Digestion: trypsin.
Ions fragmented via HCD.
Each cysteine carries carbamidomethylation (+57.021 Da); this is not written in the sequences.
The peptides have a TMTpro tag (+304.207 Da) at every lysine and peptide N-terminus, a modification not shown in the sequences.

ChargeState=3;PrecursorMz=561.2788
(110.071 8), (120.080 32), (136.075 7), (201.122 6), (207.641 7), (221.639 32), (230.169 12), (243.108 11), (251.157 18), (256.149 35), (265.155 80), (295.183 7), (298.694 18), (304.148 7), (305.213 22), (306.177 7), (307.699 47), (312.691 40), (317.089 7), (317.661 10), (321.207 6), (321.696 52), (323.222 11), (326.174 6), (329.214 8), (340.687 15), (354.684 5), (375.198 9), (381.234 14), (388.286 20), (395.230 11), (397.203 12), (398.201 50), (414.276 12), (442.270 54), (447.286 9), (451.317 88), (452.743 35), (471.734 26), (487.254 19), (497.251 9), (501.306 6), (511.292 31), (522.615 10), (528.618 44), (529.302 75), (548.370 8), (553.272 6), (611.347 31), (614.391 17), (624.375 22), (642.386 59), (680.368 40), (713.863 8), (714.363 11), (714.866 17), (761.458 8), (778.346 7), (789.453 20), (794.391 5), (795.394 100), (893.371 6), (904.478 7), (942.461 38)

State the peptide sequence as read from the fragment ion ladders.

Precursor neutral mass is 1680.815 Da (m/z 561.2788, charge state 3+).

Stepping through the y ions from the C-terminus, beginning from water plus a proton (19.018):
y1 451.317: +432.299 = K(+304.21)
y2 611.347: +160.030 = C(+57.02)
y3 778.346: +166.999 = S(+79.97)
y4 893.371: +115.025 = D
Whole peptide (MH+) minus the last y ion: 788.45 = residues left unassigned

b-ion series, N-terminus onward, starting at 1.007 (a proton):
b1 442.270: +441.263 = H with the terminal +304.21
b2 529.302: +87.032 = S
b3 642.386: +113.084 = L/I
b4 789.453: +147.067 = F
b5 904.478: +115.025 = D
Taking water and the last b ion from MH+ leaves 759.33 = residues left unassigned

The matched peptide is HSLFDS[Phospho]CK, calculated mass 1680.819 Da. The ladders do not distinguish L from I.

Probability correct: 99%
Annotation:
mz,ion
795.39,y4-H3PO4
451.32,y1
265.16,b2(2+)
529.30,b2
642.39,b3
442.27,b1
321.70,b3(2+)
398.20,y4-H3PO4(2+)
528.62,p-H3PO4(3+)
680.37,y3-H3PO4
312.69,b3-H2O(2+)
942.46,y5-H3PO4
256.15,b2-H2O(2+)
452.74,b5(2+)
221.64,b1(2+)
120.08,immonium F
511.29,b2-H2O
611.35,y2
471.73,y5-H3PO4(2+)
624.38,b3-H2O
305.21,tag ion
789.45,b4
487.25,b6-H3PO4(2+)
614.39,a3
340.69,y3-H3PO4(2+)
414.28,a1
395.23,b4(2+)
761.46,a4
110.07,immonium H
904.48,b5
306.18,y2(2+)
778.35,y3
501.31,a2
201.12,internal SL
893.37,y4